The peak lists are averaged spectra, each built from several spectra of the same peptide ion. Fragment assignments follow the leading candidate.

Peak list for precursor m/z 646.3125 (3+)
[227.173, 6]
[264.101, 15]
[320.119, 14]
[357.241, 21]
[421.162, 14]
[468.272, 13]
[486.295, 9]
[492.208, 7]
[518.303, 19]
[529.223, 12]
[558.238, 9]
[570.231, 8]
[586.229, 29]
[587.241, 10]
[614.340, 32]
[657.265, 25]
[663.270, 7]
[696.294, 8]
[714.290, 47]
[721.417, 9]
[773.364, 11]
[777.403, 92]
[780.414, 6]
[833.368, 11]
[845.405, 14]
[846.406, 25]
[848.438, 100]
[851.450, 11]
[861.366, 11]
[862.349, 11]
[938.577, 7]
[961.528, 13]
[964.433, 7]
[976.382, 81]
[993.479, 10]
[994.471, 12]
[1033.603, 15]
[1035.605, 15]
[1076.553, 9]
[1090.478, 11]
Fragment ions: internal GFD = 320.119, y(3) = 357.241, b(3)-H2O = 421.162, y(4)-NH3 = 468.272, internal AYEQ = 492.208, a(4) = 558.238, b(4) = 586.229, b(4) isotope = 587.241, y(5) = 614.340, b(5) = 657.265, b(6)-H2O = 696.294, b(6) = 714.290, y(6) = 777.403, a(7) = 833.368, y(7) = 848.438, b(7) = 861.366, y(8) = 961.528, b(8) = 976.382, y(9) = 1076.553
Match: HDWFAGFDIAYEQPIK
Estimated confidence: 99%
PTMs: none
Calculated monoisotopic mass: 1935.9155 Da
Share of listed intensity explained: 70%
Bonds covered: 9 of 15
Order taken from the database: H1-F4, E12-Q13, P14-K16

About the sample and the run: Sample organism: Zea mays. Fragmentation was done with CID.